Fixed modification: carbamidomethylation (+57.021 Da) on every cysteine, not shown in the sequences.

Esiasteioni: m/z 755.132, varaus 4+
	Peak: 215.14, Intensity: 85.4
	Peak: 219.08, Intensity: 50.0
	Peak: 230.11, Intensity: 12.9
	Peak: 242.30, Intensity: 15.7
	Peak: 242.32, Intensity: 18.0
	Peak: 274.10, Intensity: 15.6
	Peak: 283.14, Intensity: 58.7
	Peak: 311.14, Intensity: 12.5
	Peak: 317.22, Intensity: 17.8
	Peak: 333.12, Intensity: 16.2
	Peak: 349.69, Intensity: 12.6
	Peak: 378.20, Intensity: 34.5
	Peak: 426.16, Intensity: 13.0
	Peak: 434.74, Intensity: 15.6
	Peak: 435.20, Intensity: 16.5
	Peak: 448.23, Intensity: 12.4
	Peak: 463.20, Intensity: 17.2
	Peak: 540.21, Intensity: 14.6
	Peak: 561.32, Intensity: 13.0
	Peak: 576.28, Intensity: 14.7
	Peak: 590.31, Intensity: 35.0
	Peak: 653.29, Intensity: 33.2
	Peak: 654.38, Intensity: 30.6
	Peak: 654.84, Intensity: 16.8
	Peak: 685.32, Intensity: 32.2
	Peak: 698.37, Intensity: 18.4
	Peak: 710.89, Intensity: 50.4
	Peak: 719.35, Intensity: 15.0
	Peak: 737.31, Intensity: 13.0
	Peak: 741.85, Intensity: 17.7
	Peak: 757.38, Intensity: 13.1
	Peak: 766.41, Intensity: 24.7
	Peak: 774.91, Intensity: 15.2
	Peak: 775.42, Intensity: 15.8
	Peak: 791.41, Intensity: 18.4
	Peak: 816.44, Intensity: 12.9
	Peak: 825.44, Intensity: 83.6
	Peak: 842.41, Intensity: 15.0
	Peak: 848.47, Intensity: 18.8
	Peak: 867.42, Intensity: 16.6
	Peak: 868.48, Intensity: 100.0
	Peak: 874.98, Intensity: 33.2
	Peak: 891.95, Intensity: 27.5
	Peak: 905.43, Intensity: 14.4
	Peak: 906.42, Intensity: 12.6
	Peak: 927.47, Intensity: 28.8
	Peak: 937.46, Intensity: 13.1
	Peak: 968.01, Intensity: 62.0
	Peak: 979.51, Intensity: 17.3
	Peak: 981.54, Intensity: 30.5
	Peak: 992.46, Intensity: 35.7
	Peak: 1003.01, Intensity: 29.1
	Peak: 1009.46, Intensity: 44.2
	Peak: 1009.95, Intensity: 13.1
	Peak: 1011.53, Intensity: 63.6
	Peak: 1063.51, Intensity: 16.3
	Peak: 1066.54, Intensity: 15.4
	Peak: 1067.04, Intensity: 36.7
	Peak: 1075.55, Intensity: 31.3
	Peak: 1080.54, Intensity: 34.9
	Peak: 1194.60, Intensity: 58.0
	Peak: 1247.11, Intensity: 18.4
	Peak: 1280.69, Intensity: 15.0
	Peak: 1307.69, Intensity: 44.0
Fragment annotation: 215.14 (b2); 230.11 (internal TQ); 274.10 (internal Q[Deamidated]SG); 283.14 (internal YF-CO); 311.14 (internal YF); 317.22 (y3); 378.20 (b3); 426.16 (internal YFD); 540.21 (internal YFDN); 654.38 (y6); 710.89 (y13++); 737.31 (b6-NH3); 766.41 (y14-NH3++); 774.91 (y14++); 816.44 (y15-H2O++); 825.44 (y15++); 848.47 (y8); 867.42 (b7); 874.98 (y16++); 968.01 (y18++); 979.51 (y9); 1003.01 (y19-NH3++); 1011.53 (y19++); 1067.04 (y20-H2O++); 1194.60 (y11); 1247.11 (y23++); 1307.69 (y12)
Candidate peptides:
1. TIYFDNLQ[Deamidated]SGEVTQLLNTMGHHTVGLK, 0.40
2. TIYFDN[Deamidated]LQSGEVTQLLNTMGHHTVGLK, 0.30
3. TIYFDNLQSGEVTQLLNTMGHHTVGLK selected as M+1, 0.30
From protein: Neuroblast differentiation-associated protein AHNAK (AHNAK, Q09666)
Protein positions: 59-85
Species: Homo sapiens
Observed mass: 3016.499 Da

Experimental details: Source species: Homo sapiens. Steady-state SILAC comparison of autophagy-deficient (Atg5 knockout) and wild-type primary human fibroblasts. Heavy-labeled wild-type cells with vector were mixed 1:1 with unlabeled Atg5-/- cells from quiescent cultures, then fractionated and analyzed by LC-MS/MS. Conditions of this sample: run type: fraction series; material: primary fibroblasts, quiescent; genotype: mixed 1:1: Atg5 knockout and wild type with vector; method: SILAC 13C6 Arg/Lys heavy (wild type) vs light (Atg5-/-), high-pH fractionation, Q Exactive; silac mix: heavy wild type plus vector, light Atg5-/-; fraction: fraction 7. Ions fragmented via HCD.